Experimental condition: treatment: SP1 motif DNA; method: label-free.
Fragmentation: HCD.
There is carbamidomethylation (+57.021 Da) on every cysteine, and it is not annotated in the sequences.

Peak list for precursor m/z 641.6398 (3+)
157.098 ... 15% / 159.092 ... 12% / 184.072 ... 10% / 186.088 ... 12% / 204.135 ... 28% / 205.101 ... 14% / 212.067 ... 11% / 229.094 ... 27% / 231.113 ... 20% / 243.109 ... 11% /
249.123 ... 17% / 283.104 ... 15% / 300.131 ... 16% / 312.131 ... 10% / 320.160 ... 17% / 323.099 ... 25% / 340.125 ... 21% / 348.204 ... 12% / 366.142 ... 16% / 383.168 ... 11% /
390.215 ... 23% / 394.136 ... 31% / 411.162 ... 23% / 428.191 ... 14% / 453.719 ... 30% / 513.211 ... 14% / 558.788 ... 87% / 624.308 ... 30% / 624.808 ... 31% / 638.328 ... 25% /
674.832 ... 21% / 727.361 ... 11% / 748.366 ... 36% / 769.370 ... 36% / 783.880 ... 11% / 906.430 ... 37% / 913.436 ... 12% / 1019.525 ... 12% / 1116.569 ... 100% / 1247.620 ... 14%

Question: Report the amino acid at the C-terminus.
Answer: Lysine (K).

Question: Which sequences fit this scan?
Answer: GANNAFTMPLHMTFWGK
Certainty: 99%
Competing matches: n/a

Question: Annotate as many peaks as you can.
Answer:
ion	m/z
Imm-W	159.092
int(AN)	186.088
y(2)	204.135
int(NN)	229.094
int(FT-H2O)	231.113
b(3)	243.109
int(FT)	249.123
int(ANN)	300.131
int(AFT)	320.160
b(4)-NH3	340.125
int(PLH)	348.204
y(3)	390.215
b(5)-NH3	411.162
b(5)	428.191
y(7)(2+)	453.719
y(9)(2+)	558.788
y(10)(2+)	624.308
y(10)(2+) isotope	624.808
y(5)	638.328
y(11)(2+)	674.832
int(PLHMTF)	727.361
y(12)(2+)	748.366
y(6)	769.370
y(13)(2+)	783.880
y(7)	906.430
y(8)	1019.525
y(9)	1116.569
y(10)	1247.620